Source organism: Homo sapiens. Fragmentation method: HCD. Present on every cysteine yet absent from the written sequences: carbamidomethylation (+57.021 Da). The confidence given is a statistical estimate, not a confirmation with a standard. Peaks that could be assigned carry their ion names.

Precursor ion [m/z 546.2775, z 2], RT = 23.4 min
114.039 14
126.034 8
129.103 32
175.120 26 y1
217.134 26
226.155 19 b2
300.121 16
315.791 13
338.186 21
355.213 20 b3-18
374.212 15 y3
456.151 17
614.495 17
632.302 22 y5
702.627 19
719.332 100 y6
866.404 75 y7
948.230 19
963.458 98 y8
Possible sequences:
* KPFSEEQAR (99%)
Chemical formula: C47H74N14O16; Share of listed intensity explained: 65%; Protein's organism: Homo sapiens; Order taken from the database: Q7-A8